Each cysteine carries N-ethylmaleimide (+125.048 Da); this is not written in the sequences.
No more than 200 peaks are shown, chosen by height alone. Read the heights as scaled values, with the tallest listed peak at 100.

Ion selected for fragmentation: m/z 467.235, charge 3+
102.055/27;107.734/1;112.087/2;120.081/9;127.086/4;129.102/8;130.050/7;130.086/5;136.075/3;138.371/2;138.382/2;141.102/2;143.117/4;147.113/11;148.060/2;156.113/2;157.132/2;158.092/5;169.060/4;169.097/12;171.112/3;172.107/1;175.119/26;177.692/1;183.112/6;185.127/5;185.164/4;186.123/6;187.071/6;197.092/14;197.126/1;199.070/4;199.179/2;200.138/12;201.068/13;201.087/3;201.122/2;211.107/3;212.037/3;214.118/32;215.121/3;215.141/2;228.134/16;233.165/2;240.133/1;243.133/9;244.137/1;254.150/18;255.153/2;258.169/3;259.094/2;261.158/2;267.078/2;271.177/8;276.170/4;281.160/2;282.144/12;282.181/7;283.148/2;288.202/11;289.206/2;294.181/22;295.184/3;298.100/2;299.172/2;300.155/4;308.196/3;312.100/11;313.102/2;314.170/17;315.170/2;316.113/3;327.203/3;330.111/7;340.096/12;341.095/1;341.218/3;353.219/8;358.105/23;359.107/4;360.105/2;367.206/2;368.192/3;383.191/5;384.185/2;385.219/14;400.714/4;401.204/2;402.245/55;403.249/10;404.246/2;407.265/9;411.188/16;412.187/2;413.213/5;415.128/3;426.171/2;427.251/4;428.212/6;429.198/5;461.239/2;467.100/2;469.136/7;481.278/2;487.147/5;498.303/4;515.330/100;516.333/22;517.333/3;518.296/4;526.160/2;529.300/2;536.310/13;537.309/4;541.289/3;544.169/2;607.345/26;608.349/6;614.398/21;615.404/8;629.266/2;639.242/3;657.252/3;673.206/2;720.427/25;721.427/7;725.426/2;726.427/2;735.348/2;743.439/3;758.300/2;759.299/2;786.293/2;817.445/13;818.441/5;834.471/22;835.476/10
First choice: EGIECEVINLR
Match confidence: 99%
Not ruled out: n/a
Molecular formula: C59H98N16O21S; Cleavages seen: 9 of 10; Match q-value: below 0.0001; Protein match: Pyruvate dehydrogenase E1 component subunit beta, mitochondrial (Pdhb, P49432); Location: 259-269; Organism: Rattus norvegicus; Precursor neutral mass: 1398.683 Da; Residues the ladder does not order: E1-G2
Peaks accounted for:
- 102.055: a1
- 112.087: R-NH3 immonium
- 158.092: y1-NH3
- 169.060: b2-H2O
- 175.119: y1
- 187.071: b2
- 258.169: y4++
- 271.177: y2-NH3
- 282.144: b3-H2O
- 283.148: b3-H2O isotope
- 288.202: y2
- 289.206: y2 isotope
- 300.155: b3
- 341.218: int INL
- 385.219: y3-NH3
- 401.204: a4
- 402.245: y3
- 403.249: y3 isotope
- 411.188: b4-H2O
- 429.198: b4
- 469.136: int ECE-H2O
- 487.147: int ECE
- 498.303: y4-NH3
- 515.330: y4
- 516.333: y4 isotope
- 517.333: y4 2nd isotope
- 614.398: y5
- 615.404: y5 isotope
- 639.242: b5-H2O
- 657.252: b5
- 725.426: y6-H2O
- 726.427: y6-H2O isotope
- 743.439: y6
- 758.300: a6
- 759.299: a6 isotope
- 786.293: b6
Further peaks fit a co-eluting peptide: VNLAELFK, charge 2, m/z 467.27; its peaks: y1 147.113, b2 214.118, y2 294.181, b3 327.203, y3 407.265, y4 536.310, y5 607.345, y6 720.427, y7 834.471

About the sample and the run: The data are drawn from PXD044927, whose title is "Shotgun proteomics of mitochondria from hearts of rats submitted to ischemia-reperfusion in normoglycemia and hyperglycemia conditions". The sample was prepared from Rattus norvegicus. Experimental condition: material: cardiac mitochondria; treatment: ex vivo ischemia-reperfusion; medium: hyperglycemic Krebs-Henseleit buffer. Cleaved with trypsin. Spectra were acquired on Q Exactive HF.